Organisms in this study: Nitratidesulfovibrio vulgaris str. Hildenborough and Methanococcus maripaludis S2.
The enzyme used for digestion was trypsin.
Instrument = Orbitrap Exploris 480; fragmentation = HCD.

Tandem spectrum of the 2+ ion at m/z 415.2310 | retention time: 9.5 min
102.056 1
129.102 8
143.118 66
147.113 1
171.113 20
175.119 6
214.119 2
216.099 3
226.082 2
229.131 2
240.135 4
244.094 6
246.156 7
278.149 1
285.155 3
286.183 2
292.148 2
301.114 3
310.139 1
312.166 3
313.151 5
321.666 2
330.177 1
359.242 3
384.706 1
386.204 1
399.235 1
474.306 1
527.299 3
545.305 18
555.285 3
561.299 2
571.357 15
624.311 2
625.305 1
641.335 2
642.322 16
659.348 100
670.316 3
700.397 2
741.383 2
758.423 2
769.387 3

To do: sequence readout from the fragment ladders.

The precursor m/z of 415.2310 at charge 2+ translates to a neutral mass of 828.447 Da.

y ions, from the C-terminus, starting at water plus a proton (19.018):
y1 175.119: +156.101 = R
y2 246.156: +71.037 = A
y3 359.242: +113.086 = L/I
y? 545.305: +186.063 = a gap (could be W, or A + D, or E + G, in either order)
y? 659.348: +114.043 = N
y? 758.423: +99.075 = V
From the end of the y ladder to the whole peptide (MH+): 71.03 = A

The b ladder begins at 1.007 (a proton) and is read from the N-terminus:
b2 171.113: +170.106 = a gap (could be A + V, or G + L/I, in either order)
b3 285.155: +114.042 = N

What the steps support is AVN<gap 186.063>LAR; they leave the rest open. Leu and Ile weigh the same, so both are written L.

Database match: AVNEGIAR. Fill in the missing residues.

The gap of 186.063 is EG, calculated 186.064.
Whole peptide: calculated 828.445 Da, measured 828.447.

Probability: 99%
Fragment ions: y(1) at 175.12, y(2) at 246.16, y(3) at 359.24, y(5) at 545.31, y(6) at 659.35, y(6)(2+) at 330.18, y(7) at 758.42, b(2) at 171.11, b(3) at 285.16, y(2)-NH3 at 229.13, y(4)-NH3 at 399.24, y(5)-H2O at 527.30, y(6)-H2O at 641.34, y(6)-NH3 at 642.32, y(6)-NH3(2+) at 321.67, a(2) at 143.12, VN internal at 214.12, NE-CO internal at 216.10, NE-H2O internal at 226.08, NE internal at 244.09, NEG internal at 301.11, imm(E) at 102.06